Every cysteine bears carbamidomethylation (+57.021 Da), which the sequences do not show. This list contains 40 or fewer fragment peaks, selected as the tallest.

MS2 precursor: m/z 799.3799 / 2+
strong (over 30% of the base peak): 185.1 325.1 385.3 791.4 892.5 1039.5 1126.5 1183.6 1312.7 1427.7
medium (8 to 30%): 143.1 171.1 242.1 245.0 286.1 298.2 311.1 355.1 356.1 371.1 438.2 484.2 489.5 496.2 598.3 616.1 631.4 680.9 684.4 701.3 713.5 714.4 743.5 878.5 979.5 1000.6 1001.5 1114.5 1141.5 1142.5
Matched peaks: y1 +R(+10.01) (185.1), y2 +I (298.2), y3 +S (385.3), y4 +V (484.2), y5 +F (631.4), y6 +C (791.4), y7 +T (892.5), y8 +F (1039.5), y9 +S (1126.5), y10 +G (1183.6), y11 +E (1312.7), y12 +D (1427.7), y12++ (714.4), b2 +VA (171.1), b3 +D (286.1), b10 (1114.5), a2 (143.1)
Best candidate: VADEGSFTCFVSIR(+10.01) (very strong, 99%)
Mass error: -1.8 ppm
Bond coverage: 12 of 13
Taxon: Homo sapiens
Order taken from the database: V1-A2

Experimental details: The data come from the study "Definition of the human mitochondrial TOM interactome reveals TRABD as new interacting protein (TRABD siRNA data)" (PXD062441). Biological source: Homo sapiens. Conditions of this sample: strain: HEK293 Flp-In T-REx; material: whole cell lysate; medium: SILAC DMEM high glucose with 10% dialyzed FBS; time: 72 h after siRNA transfection; silac mix: TRABD siRNA versus non-targeting siRNA. The proteins underwent trypsin digestion. Setup: Orbitrap Ascend, HCD. Expect fragment mass errors of up to 0.5 m/z.